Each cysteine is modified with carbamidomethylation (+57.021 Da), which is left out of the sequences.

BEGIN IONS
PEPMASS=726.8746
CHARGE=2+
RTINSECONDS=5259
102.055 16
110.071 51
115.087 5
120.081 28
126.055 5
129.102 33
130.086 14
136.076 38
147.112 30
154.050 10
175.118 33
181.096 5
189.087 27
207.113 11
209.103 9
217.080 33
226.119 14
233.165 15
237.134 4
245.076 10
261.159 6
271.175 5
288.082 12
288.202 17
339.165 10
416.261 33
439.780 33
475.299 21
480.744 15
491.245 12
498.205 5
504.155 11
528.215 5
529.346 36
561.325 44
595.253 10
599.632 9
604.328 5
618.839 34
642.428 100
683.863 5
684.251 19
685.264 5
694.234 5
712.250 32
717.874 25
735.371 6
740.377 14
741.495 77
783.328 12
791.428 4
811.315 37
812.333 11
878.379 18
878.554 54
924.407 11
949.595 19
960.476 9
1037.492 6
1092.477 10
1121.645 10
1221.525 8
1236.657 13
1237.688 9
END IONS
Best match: SEDGDAHVLLQLR
Confidence in the match: 0.99
Mass error: -1.5 ppm
Bond coverage: 10 of 12
From protein: Proline-, glutamic acid- and leucine-rich protein 1 (PELP1, Q8IZL8)
Residues: 300-312
Precursor neutral mass: 1451.735 Da
Annotated peaks:
102.055 → immonium E
110.071 → immonium H
175.118 → y1
189.087 → a2
209.103 → AH internal
217.080 → b2
237.134 → HV internal
245.076 → ED internal
271.175 → y2-NH3
288.082 → DGD internal
288.202 → y2
416.261 → y3
439.780 → y7++
475.299 → y8++
504.155 → b5
529.346 → y4
561.325 → y10++
618.839 → y11++
642.428 → y5
684.251 → a7
694.234 → b7-H2O
712.250 → b7
717.874 → p-H2O++
741.495 → y6
783.328 → a8
811.315 → b8
878.554 → y7
924.407 → b9
949.595 → y8
1037.492 → b10
1121.645 → y10
1236.657 → y11

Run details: In terms of species, the sample is from Homo sapiens. The sample: strain: K562; treatment: none (nuclear proteome); extract: nuclear extract, FASP digest; method: label-free, SAX fractionation; fraction: SAX pH 6. Fragmentation method: HCD.